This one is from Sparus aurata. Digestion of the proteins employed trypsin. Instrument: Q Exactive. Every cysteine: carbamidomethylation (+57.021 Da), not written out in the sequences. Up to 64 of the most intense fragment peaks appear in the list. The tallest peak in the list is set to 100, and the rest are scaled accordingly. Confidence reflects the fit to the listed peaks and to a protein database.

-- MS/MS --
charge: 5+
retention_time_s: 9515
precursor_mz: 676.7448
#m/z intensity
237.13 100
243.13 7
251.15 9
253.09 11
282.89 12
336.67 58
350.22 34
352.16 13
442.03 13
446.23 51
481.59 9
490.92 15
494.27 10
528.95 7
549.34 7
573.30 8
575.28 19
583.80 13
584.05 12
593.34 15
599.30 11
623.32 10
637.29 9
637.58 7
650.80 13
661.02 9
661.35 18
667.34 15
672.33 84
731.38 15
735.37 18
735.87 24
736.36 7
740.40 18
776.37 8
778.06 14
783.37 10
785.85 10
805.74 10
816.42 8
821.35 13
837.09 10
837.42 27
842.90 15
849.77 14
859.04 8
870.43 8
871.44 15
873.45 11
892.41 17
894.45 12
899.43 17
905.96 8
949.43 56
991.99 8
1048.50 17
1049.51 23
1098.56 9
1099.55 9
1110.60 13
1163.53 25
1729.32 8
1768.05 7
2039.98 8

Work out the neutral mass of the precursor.
It is 3378.688 Da, since (m/z − 1.00728) × 5 gives that value.

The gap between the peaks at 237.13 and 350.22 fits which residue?
Taking the difference yields 113.09, in agreement with leucine or isoleucine (L/I), residue mass 113.08.

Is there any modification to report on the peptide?
No, none.

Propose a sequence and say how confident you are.
VHLGSVFMPHGLGHLLGIDVHDVGGYPEGVDR [0.99]

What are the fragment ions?
b2	237.13
y6	672.33
y6^2	336.67
y9	949.43
y4	446.23
b3	350.22
y24^3 isotope	837.42
y11	1163.53
b14^2 isotope	735.87
y5	575.28
b7	740.40
b14^2	735.37
b19^3 isotope	661.35
y8	892.41
y10	1048.50
y17^2	899.43
y16^2	842.90
b6	593.34
b8	871.44
b22^3	778.06
y12^2	650.80
internal-DVH	352.16
internal-PHGLGH	599.30
internal-HD	253.09
y24^3	837.09
b5	494.27
internal-HL	251.15
b19^3	661.02

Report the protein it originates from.
Xaa-Pro dipeptidase (PEPD, A0A671XC45), residues 357 to 388.

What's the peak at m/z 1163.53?
m/z 1163.53 is y11: the last 11 residues (DVGGYPEGVDR), charge 1+.

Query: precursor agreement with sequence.
Since the calculated m/z is 676.7459, the error works out to -1.6 ppm.